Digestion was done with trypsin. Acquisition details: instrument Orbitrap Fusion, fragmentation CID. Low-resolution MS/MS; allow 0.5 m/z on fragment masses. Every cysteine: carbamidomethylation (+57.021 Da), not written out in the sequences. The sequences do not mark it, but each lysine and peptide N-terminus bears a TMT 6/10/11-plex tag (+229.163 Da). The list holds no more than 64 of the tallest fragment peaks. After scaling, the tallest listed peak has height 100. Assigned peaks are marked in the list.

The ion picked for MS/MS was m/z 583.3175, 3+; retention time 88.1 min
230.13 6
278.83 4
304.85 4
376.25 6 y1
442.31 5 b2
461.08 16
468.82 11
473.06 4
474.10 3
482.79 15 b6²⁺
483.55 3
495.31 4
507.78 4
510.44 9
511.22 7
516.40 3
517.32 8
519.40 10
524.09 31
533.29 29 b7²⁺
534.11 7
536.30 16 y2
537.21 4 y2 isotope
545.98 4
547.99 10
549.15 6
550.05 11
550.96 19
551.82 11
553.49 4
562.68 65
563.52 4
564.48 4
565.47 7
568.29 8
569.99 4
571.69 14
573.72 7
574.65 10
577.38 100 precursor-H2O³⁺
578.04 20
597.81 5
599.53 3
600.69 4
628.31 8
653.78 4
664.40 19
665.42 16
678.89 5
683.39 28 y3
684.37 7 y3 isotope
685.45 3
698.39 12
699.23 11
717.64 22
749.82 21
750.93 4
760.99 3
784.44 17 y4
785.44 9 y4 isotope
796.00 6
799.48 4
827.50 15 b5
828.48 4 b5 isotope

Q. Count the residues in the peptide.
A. 10 amino acid residues.

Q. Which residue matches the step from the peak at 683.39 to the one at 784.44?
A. A residue mass of 101.05, that of threonine (T), matches the observed gap of 101.05.

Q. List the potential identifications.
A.
1. VLPCQHTFCK | 99%

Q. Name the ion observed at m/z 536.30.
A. Assignment for m/z 536.30: y2, i.e. the last 2 residues (CK), charge 1+.

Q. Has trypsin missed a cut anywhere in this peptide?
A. Zero.